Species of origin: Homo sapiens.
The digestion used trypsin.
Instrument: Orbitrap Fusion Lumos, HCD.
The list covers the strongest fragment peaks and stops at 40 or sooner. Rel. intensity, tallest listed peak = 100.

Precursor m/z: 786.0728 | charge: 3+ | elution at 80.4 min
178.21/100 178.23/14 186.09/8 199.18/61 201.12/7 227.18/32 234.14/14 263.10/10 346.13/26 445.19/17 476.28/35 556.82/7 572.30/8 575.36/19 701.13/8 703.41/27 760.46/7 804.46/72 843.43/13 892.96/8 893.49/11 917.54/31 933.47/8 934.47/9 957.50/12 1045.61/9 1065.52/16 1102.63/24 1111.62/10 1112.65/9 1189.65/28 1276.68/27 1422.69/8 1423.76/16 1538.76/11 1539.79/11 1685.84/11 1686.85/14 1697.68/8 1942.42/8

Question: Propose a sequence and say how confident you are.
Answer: LLSEEVFDFSSGQITQVK(+114.04)SK
Assignment confidence: 99%

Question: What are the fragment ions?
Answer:
y2 234.14
y3 476.28
y4 575.36
y5 703.41
y6 804.46
y7 917.54
y8 1045.61
y9 1102.63
y10 1189.65
y11 1276.68
y12 1423.76
y13 1538.76
y14 1685.84
y14^2+ 843.43
y15^2+ 892.96
y18^2+ 1065.52
b2 227.18
b5 572.30
b8 933.47
a2 199.18
int GQ 186.09
int LS 201.12
int FD 263.10
int SEE 346.13
int SEEV 445.19
b8 isotope 934.47
y14 isotope 1686.85

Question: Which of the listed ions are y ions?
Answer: y2, y3, y4, y5, y6, y7, y8, y9, y10, y11, y12, y13, y14, y15 and y18.

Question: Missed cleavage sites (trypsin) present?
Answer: No, none.